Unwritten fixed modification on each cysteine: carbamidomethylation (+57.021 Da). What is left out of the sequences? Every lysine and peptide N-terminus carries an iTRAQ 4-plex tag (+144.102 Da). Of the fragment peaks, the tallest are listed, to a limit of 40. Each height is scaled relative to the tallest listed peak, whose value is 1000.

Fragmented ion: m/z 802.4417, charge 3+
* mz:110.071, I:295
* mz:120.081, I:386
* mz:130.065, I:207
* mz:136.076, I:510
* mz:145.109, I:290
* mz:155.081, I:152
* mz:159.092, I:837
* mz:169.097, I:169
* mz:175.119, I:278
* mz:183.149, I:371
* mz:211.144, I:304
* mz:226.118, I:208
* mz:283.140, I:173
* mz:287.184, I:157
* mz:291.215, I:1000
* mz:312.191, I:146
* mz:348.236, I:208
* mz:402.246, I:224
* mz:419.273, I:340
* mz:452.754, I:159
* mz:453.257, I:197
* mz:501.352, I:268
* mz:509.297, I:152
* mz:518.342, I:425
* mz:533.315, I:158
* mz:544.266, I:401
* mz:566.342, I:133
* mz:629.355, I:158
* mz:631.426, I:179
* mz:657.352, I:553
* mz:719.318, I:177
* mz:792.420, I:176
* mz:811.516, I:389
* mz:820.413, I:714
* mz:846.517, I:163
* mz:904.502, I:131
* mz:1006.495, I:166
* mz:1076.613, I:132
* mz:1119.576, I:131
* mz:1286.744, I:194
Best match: AAPCIYWLPLTESQIVQK
Probability: 99%
Chemical formula: C106[13C]6H177N25[15N]2O29S
Calculated mass: 2404.3068 Da
Precursor mass error: -1.5 ppm
Intensity explained: 68%
Bond coverage: 12 of 17
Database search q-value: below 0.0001
From protein: Apoptotic chromatin condensation inducer in the nucleus (Acin1, Q9JIX8)
Residues: 1219-1236
Taxon: Mus musculus
Measured neutral mass: 2404.303 Da
Order not shown by the fragments: A1-A2, P3-C4, P9-L10, T11-E12, S13-Q14
Marked peaks:
136.08	immonium Y
145.11	tag ion
159.09	immonium W
169.10	int. AP
183.15	int. LP-CO
211.14	int. LP
287.18	b2
291.22	y1
312.19	int. PLT
402.25	y2-NH3
419.27	y2
518.34	y3
544.27	b4
629.36	a5
631.43	y4
657.35	b5
792.42	a6
820.41	b6
846.52	y6
1006.50	b7
1076.61	y8
1119.58	b8
1286.74	y10

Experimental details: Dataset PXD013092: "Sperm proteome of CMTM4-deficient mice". The biological material was derived from Mus musculus. Sample details: material: sperm; itraq mix: Cmtm4 knockout and wild type. Protein cleavage by trypsin. Run on Q Exactive.